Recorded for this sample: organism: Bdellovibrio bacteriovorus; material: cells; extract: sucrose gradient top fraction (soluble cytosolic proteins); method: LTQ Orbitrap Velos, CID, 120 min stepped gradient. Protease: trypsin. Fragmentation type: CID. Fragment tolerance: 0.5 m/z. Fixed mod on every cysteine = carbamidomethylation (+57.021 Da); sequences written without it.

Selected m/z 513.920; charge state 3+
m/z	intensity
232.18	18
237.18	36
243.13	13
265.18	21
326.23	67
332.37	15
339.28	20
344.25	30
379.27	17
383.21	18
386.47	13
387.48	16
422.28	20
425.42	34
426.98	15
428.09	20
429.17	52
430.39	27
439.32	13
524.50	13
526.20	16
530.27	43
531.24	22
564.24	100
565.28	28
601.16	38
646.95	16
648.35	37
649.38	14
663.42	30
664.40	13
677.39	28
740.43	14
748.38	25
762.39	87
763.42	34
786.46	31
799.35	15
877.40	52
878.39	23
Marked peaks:
y3 +QM[Oxidation]K 422.28
y5 +AA 564.24
y6 +V 663.42
y6++ 332.37
b3 +KTN 344.25
b6 +DFA 677.39
b6++ 339.28
b7 +A 748.38
b8 +E 877.40
b8++ 439.32
b10++ +VA 524.50
y12-H2O++ 646.95
b3-H2O 326.23
y5 M+1 565.28
y6 M+1 664.40
b8 M+1 878.39
Proposed peptides:
1. KTNDFAAEVAAQM[Oxidation]K (0.99)
Modified residues: oxidation on M13 | Molecular formula: C65H106N18O23S | Calculated monoisotopic mass: 1538.7399 Da | Share of listed intensity explained: 43% | Bonds covered: 7 of 13 | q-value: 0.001 | Source protein: Elongation factor Ts (tsf, P61331) | Organism: Bdellovibrio bacteriovorus | Precursor neutral mass: 1538.738 Da